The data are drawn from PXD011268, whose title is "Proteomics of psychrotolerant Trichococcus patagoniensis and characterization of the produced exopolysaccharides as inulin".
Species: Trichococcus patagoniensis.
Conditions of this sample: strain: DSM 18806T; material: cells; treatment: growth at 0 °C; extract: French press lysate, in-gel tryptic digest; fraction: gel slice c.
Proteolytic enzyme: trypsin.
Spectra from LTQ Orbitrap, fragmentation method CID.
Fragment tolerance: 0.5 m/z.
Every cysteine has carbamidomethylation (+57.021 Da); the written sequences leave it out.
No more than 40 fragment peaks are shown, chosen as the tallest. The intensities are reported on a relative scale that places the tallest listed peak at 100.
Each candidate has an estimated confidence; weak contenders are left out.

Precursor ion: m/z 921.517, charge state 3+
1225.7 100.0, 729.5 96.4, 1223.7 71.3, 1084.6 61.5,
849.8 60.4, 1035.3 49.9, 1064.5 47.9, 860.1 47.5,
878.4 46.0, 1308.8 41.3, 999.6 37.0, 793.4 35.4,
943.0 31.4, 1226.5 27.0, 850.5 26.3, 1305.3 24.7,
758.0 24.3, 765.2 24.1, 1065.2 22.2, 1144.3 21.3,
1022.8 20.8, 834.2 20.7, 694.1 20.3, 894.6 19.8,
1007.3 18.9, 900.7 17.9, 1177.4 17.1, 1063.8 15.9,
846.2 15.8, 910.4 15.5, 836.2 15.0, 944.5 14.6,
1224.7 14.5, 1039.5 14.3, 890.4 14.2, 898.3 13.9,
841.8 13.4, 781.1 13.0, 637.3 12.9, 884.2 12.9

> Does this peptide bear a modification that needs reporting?
No, nothing to report.

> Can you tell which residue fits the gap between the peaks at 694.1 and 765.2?
The match is alanine (A): gap 71.1, residue mass 71.0.

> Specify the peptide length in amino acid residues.
24 residues long.

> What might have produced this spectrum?
1. IAKYNQLLRIEDQLGELAVYDGLK [0.99]

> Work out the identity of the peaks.
694.1 y6, 729.5 b12 2+, 765.2 y7, 793.4 b13 2+, 849.8 b14 2+, 860.1 y22 3+, 878.4 y8 or b15 2+, 910.4 y16 2+, 943.0 b16 2+, 944.5 b8, 999.6 b17 2+, 1007.3 y9, 1022.8 y18 2+, 1035.3 b18 2+, 1064.5 y10, 1084.6 b19 2+, 1144.3 y20 2+, 1177.4 y11, 1223.7 b21 2+, 1225.7 y21 2+, 1305.3 y12, 1308.8 b23 2+

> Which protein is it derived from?
Enolase (eno, A0A2T5IN80), residues 401 to 424.

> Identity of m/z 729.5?
m/z 729.5 is identified as b12 2+, representing the first 12 residues (IAKYNQLLRIED), charge 2+.

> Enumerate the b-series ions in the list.
b8, b12, b13, b14, b16, b17, b18, b19, b21 and b23.